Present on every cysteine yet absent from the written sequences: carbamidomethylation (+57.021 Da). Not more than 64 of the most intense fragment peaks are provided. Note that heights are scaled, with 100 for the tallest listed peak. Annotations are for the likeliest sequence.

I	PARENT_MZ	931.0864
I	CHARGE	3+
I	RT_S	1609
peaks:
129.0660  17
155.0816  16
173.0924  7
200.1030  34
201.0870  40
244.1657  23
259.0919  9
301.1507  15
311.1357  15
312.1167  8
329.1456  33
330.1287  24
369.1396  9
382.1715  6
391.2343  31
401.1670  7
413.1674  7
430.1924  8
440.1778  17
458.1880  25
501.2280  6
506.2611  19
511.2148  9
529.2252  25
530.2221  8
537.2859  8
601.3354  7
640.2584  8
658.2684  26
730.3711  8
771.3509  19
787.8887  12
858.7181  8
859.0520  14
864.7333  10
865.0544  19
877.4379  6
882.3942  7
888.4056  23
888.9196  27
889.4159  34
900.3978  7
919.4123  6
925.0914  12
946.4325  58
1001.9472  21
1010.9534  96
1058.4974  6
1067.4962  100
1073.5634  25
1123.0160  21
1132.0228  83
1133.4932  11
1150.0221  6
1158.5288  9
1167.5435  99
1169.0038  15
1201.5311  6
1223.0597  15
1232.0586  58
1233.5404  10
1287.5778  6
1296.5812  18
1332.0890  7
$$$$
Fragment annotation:
m/z 244.1657: y2
m/z 391.2343: y3
m/z 506.2611: y4
m/z 877.4379: y7
m/z 1073.5634: y9
m/z 537.2859: y9++
m/z 601.3354: y10++
m/z 730.3711: y12++
m/z 787.8887: y13++
m/z 888.9196: y15++
m/z 946.4325: y16++
m/z 1010.9534: y17++
m/z 1067.4962: y18++
m/z 1132.0228: y19++
m/z 1167.5435: y20++
m/z 1232.0586: y21++
m/z 1296.5812: y22++
m/z 1332.0890: y23++
m/z 888.4056: y23+++
m/z 129.0660: b2
m/z 200.1030: b3
m/z 329.1456: b4
m/z 458.1880: b5
m/z 529.2252: b6
m/z 658.2684: b7
m/z 771.3509: b8
m/z 900.3978: b9
m/z 1001.9472: y17-H2O++
m/z 1058.4974: y18-H2O++
m/z 1123.0160: y19-H2O++
m/z 1158.5288: y20-H2O++
m/z 1223.0597: y21-H2O++
m/z 1287.5778: y22-H2O++
m/z 311.1357: b4-H2O
m/z 440.1778: b5-H2O
m/z 511.2148: b6-H2O
m/z 640.2584: b7-H2O
m/z 301.1507: a4
m/z 430.1924: a5
m/z 501.2280: a6
m/z 925.0914: parent-H2O+++
m/z 173.0924: int AE-CO
m/z 201.0870: int AE
m/z 259.0919: int EE
m/z 312.1167: int AEE-H2O
m/z 330.1287: int AEE
m/z 401.1670: int AAEE
m/z 889.4159: y15++ isotope
What it could be:
- GAAEEAELEDSDDEEKPVKQDDFPK, probability 99%
Precursor mass error: +0.6 ppm
Cleavages seen: 17 of 24
Observed mass: 2790.237 Da

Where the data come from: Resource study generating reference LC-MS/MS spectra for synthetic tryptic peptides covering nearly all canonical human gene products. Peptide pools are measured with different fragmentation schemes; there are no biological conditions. Ions fragmented via HCD. These are synthetic peptides, not a digest.